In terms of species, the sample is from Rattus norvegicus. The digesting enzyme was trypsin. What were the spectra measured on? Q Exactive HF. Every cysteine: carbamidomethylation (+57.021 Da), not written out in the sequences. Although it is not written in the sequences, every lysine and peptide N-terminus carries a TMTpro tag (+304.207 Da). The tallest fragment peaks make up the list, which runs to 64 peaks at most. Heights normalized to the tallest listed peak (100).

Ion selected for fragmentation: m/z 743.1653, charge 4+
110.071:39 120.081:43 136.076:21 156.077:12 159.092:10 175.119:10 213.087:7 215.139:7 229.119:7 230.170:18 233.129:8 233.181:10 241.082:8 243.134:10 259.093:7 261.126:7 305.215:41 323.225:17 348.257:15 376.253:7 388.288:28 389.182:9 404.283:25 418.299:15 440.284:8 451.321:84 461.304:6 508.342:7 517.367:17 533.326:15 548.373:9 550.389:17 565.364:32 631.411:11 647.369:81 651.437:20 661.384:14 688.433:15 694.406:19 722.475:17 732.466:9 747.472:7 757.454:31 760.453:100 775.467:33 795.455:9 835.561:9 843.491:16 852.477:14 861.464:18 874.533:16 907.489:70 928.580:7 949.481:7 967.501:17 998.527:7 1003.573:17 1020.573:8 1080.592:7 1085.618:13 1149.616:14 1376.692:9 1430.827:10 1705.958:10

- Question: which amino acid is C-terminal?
  Residue: lysine (K).

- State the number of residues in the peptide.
  The peptide is 22 residues long.

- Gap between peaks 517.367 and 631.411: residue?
  Taking the difference yields 114.044, in agreement with asparagine (N), residue mass 114.043.

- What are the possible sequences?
  * VLNGSVEEEDPYQGTIVLATVK (0.99)

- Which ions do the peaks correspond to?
  451.321 → y(1)
550.389 → y(2)
651.437 → y(3)
722.475 → y(4)
835.561 → y(5)
404.283 → b(1)
517.367 → b(2)
631.411 → b(3)
688.433 → b(4)
775.467 → b(5)
874.533 → b(6)
1003.573 → b(7)
1376.692 → b(10)
757.454 → b(5)-H2O
747.472 → a(5)
389.182 → int. PYQ
136.076 → imm. Y
305.215 → intact tag

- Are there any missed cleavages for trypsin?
  Missed sites: 0.

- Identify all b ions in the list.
  b1, b2, b3, b4, b5, b6, b7 and b10.

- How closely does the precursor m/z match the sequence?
  We calculate m/z 743.1636, so the error is +2.2 ppm.

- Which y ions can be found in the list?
  y1, y2, y3, y4 and y5.